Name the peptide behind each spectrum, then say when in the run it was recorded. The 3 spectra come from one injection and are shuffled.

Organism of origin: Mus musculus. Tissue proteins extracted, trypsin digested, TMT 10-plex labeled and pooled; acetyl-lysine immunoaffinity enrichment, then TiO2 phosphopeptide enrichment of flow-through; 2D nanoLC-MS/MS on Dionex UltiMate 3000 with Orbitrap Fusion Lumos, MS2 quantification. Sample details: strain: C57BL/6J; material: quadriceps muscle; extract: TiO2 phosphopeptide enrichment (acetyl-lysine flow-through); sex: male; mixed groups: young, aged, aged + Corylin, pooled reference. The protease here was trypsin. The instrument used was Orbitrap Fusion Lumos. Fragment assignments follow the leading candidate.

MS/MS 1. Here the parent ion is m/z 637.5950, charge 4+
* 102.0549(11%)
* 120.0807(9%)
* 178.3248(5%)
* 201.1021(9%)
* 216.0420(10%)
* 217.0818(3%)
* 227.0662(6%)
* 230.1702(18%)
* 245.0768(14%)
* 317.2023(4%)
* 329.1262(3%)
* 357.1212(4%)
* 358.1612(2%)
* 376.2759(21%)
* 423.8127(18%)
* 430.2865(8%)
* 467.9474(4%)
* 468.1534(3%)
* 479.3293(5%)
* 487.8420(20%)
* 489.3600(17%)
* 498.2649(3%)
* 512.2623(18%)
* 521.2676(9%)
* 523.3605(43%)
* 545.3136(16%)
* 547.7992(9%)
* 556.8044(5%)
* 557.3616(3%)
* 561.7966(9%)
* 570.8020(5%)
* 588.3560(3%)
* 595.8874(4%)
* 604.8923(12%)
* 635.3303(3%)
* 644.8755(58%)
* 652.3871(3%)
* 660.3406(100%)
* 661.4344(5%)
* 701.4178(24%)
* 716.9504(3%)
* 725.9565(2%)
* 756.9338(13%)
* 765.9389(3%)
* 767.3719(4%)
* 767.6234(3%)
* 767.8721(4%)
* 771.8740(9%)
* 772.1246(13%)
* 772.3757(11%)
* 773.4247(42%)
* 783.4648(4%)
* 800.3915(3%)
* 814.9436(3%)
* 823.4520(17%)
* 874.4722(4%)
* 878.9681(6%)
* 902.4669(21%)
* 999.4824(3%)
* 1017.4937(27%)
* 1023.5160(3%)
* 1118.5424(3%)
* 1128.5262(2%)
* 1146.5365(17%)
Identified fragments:
y1 +K(+229.16): 376.2759
y2 +L: 489.3600
y3(2+) +K(+229.16): 423.8127
y4(2+) +Q: 487.8420
y5(2+) +A: 523.3605
y6(2+) +Y(+79.97): 644.8755
y7(2+) +L: 701.4178
y7(3+): 467.9474
y8(2+) +E: 765.9389
y9(2+) +D: 823.4520
b1 +(+229.16)-S: 317.2023
b2 +I: 430.2865
b3 +D: 545.3136
b4 +D: 660.3406
b5 +L: 773.4247
b6 +E: 902.4669
b7 +D: 1017.4937
b8 +E: 1146.5365
y4-17(2+): 479.3293
y8-18(2+): 756.9338
y9-17(2+): 814.9436
y10-18(2+): 878.9681
b7-18: 999.4824
b8-18: 1128.5262
a6: 874.4722
a8: 1118.5424
int ED-28: 217.0818
int ED-18: 227.0662
int ED: 245.0768
int LY(+79.97)-28: 329.1262
int LY(+79.97): 357.1212
int DLE: 358.1612
int AQK(+229.16): 557.3616
int Y(+79.97)AQK(+229.16): 800.3915
imm(E): 102.0549
imm(Y(ph)): 216.0420
cleaved tag: 230.1702
Peptide: (+229.16)-SIDDLEDELY(+79.97)AQK(+229.16)LK(+229.16) 99%
RT: 67.7 min

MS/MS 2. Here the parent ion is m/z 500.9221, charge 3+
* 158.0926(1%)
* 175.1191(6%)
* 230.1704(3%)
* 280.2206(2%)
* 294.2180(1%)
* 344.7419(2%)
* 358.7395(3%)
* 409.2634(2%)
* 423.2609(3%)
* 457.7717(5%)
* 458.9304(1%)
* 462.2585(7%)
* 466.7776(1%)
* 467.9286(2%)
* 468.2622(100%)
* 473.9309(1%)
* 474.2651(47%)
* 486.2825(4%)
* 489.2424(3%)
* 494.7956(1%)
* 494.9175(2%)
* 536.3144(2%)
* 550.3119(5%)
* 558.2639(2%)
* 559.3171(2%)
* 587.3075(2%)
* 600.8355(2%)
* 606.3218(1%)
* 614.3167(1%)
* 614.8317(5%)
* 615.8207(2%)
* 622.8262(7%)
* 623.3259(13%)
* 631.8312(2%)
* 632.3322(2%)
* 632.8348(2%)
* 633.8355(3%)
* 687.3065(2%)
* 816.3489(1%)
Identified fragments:
y1 +R: 175.1191
y4 +GQE: 489.2424
b1(2+) +(+229.16)-K(+229.16): 294.2180
b2(2+) +E: 358.7395
b3(2+) +E: 423.2609
y1-17: 158.0926
y5-98: 558.2639
y6-98: 687.3065
y7-98: 816.3489
b4-98(2+): 457.7717
b5-98(2+): 486.2825
b6-98(2+): 550.3119
b7-98(2+): 614.8317
prec-98(3+): 468.2622
prec-18(3+): 494.9175
cleaved tag: 230.1704
Peptide: (+229.16)-K(+229.16)EES(+79.97)GQER 99%
RT: 12.5 min

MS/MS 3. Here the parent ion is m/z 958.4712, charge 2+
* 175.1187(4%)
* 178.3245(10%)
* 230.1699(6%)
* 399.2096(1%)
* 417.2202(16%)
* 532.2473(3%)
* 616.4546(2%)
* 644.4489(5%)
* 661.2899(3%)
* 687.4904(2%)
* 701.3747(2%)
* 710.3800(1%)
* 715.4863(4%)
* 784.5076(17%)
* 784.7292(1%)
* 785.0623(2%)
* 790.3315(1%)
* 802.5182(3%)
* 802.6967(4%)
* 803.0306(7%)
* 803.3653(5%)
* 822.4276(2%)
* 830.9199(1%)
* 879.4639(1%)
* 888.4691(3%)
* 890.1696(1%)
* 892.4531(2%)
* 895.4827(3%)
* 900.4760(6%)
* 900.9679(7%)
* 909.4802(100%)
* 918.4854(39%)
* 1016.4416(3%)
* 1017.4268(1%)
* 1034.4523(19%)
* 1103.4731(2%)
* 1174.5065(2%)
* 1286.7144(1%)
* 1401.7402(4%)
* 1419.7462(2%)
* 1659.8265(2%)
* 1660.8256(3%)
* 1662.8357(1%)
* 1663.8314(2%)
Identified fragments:
y1 +R: 175.1187
y3 +QN: 417.2202
y4 +D: 532.2473
y5 +E: 661.2899
y6 +E: 790.3315
y8 +PF: 1034.4523
b2 +(+229.16)-GK(+229.16): 644.4489
b3 +A: 715.4863
y3-18: 399.2096
y8-18: 1016.4416
y8-17: 1017.4268
y9-98: 1103.4731
y10-98: 1174.5065
b4-98: 784.5076
b8-98: 1286.7144
b9-98: 1401.7402
b9-98(2+): 701.3747
b11-98(2+): 822.4276
a2: 616.4546
a3: 687.4904
prec-98(2+): 909.4802
cleaved tag: 230.1699
Peptide: (+229.16)-GK(+229.16)AS(+79.97)PFEEDQNR 99%
RT: 30.0 min